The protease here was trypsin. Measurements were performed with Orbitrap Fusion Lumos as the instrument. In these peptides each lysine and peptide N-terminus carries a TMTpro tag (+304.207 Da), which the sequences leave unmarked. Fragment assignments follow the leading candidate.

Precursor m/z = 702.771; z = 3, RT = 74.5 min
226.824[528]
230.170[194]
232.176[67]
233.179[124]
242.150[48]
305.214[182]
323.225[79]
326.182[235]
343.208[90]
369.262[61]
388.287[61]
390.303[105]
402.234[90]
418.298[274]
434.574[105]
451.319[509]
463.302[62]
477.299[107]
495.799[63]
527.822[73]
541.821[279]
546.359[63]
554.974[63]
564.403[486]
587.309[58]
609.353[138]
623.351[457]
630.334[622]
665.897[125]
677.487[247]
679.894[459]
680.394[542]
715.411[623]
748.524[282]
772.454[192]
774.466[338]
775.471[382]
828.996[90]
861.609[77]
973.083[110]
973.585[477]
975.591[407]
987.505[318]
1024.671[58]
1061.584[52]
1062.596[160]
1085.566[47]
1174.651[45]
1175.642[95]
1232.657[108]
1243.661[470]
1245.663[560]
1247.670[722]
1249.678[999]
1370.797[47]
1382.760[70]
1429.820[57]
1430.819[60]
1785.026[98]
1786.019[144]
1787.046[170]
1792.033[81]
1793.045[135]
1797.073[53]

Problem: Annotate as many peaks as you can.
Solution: 451.32: y1 +K | 564.40: y2 +L | 677.49: y3 +I | 748.52: y4 +A | 861.61: y5 +L | 1024.67: y6 +Y | 369.26: b1 2+ +K | 477.30: b3 2+ +SE | 541.82: b4 2+ +E | 623.35: b5 2+ +Y | 679.89: b6 2+ +L | 1429.82: b7 +A | 715.41: b7 2+ | 305.21: tag ion | 680.39: b6 2+ iso1 | 1430.82: b7 iso1

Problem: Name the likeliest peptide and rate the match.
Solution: KSEEYLAILK (prob. 99%)
Probable second peptide in the scan: IGALDWTPAR, charge 2, m/z 702.40; its peaks: 343.21: y3 | 546.36: b3 | 630.33: y5 | 774.47: b5